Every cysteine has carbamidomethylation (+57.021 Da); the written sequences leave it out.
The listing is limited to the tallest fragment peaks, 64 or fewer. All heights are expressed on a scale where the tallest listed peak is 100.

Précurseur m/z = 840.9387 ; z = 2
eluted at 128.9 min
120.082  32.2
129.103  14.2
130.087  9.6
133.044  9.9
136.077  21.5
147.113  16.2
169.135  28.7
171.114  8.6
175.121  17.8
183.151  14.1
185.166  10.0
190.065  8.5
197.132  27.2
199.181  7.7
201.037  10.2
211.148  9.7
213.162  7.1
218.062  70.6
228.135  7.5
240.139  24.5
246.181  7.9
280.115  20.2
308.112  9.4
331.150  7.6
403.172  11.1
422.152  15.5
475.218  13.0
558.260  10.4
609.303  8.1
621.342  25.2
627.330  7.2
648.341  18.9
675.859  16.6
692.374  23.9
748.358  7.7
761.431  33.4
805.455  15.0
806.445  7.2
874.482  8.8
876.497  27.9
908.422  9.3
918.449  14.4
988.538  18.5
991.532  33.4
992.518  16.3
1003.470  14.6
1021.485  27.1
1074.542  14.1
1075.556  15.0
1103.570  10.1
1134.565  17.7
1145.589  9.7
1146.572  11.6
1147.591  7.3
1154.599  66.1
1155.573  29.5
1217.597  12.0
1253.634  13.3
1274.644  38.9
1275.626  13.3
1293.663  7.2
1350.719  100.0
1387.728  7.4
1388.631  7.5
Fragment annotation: y1 175.12, y5 621.34, y6 692.37, y7 805.46, y8 876.50, y9 991.53, y10 1154.60, y11 1253.63, y11++ 627.33, y12 1350.72, y12++ 675.86, b2 218.06, b3 331.15, a2 190.07, F immonium 120.08, C(cam) immonium 133.04, Y immonium 136.08
Match: GCLPVYDALAGEFIR
Match probability: 0.99
Mods: only the fixed ones
Error: +17.1 ppm
Matched intensity: 43%
Cleavages seen: 10 of 14
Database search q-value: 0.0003
Organism: Homo sapiens
Observed mass: 1679.863 Da
Specificity: one end was not made by the enzyme

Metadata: Sample origin: Homo sapiens. Sample details: strain: HK-2; material: cells; treatment: sodium oxalate. Proteolysis: trypsin. Mass spectrometer Q Exactive, fragmentation HCD.